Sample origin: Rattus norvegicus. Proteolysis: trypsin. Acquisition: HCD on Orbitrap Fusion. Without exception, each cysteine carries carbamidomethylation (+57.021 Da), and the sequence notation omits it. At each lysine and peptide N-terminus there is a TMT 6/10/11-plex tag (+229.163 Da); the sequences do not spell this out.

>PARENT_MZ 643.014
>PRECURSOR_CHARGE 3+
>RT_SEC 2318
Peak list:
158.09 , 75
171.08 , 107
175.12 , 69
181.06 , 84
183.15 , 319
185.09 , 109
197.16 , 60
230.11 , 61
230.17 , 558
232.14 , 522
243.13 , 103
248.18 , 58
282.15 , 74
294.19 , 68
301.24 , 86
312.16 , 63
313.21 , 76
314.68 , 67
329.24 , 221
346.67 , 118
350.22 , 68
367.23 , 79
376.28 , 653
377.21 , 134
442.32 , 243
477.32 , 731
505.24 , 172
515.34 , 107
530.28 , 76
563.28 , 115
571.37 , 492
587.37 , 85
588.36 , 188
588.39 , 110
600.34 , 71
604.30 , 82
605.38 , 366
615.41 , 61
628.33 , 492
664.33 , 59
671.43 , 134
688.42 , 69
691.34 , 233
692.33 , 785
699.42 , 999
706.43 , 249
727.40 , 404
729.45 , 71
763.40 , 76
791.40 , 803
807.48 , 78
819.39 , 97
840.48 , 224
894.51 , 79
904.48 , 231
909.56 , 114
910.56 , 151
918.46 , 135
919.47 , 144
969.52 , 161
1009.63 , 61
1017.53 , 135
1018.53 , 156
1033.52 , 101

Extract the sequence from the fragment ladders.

The precursor m/z of 643.014 at charge 3+ translates to a neutral mass of 1926.020 Da.

y series, C-terminal residue first, counted from water plus a proton (19.018):
y1 376.28: +357.26 = K(+229.16)
y2 477.32: +101.04 = T
y3 605.38: +128.06 = Q
y4 706.43: +101.05 = T
y5 807.48: +101.05 = T
y6 894.51: +87.03 = S
Beyond the last y ion, up to the whole peptide (MH+): 1032.52 = a gap, not read here

b ions: N-terminus first, starting mass one proton (1.007):
b1 377.21: +376.20 = M(+15.99) with the terminal +229.16
b2 563.28: +186.07 = W
b3 692.33: +129.05 = E
b4 791.40: +99.07 = V
b5 904.48: +113.08 = L/I
b6 1033.52: +129.04 = E

Peptide matched to the spectrum: M[+15.9949]WEVLESTTQTK, computed mass 1926.017 Da. These steps cannot tell L from I.

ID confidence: 99%
Fragment assignments: 230.17 tag ion; 294.19 y3-H2O++; 376.28 y1+; 377.21 b1+; 477.32 y2+; 563.28 b2+; 587.37 y3-H2O+; 588.36 y3-NH3+; 605.38 y3+; 628.33 b3-CH4SO+; 664.33 a3+; 688.42 y4-H2O+; 692.33 b3+; 706.43 y4+; 727.40 b4-CH4SO+; 763.40 a4+; 791.40 b4+; 807.48 y5+; 840.48 b5-CH4SO+; 894.51 y6+; 904.48 b5+; 969.52 b6-CH4SO+; 1033.52 b6+